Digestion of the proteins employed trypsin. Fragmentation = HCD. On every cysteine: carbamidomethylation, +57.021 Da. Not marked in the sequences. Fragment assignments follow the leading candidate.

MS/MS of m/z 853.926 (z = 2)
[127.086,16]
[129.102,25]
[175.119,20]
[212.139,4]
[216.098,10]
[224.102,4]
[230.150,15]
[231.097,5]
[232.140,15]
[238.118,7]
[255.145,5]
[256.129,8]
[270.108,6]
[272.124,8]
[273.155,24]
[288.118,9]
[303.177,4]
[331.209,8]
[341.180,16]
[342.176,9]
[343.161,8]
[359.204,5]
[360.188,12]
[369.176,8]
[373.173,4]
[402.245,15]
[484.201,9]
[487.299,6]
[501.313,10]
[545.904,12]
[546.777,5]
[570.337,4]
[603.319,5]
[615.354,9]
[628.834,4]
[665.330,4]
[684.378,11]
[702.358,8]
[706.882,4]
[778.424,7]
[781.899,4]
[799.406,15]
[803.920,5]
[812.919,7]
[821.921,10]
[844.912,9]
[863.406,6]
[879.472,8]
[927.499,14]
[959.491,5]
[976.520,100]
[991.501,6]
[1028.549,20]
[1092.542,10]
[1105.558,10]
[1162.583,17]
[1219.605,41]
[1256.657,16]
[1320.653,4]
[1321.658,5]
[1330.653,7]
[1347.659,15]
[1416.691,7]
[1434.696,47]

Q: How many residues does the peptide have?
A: It contains 16 residues.

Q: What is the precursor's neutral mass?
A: M = (m/z − 1.00728) × 2 = 1705.837 Da.

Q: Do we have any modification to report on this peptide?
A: Yes, specifically carbamylation on the N-terminus.

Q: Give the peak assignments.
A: 175.119 y(1) +R, 232.140 y(2) +G, 331.209 y(3) +V, 402.245 y(4) +A, 501.313 y(5) +V, 615.354 y(6) +N, 778.424 y(7) +Y, 879.472 y(8) +T, 976.520 y(9) +P, 1105.558 y(10) +E, 1162.583 y(11) +G, 1219.605 y(12) +G, 1347.659 y(13) +Q, 1434.696 y(14) +S, 781.899 y(15)++ +K, 273.155 b(2) +[Carbamyl]-TK, 360.188 b(3) +S, 959.491 y(9)-NH3, 665.330 y(13)-H2O++, 1416.691 y(14)-H2O, 255.145 b(2)-H2O, 256.129 b(2)-NH3, 342.176 b(3)-H2O, 343.161 b(3)-NH3, 216.098 internal SQ

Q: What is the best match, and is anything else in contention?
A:
- [Carbamyl]-TKSQGGEPTYNVAVGR [99%]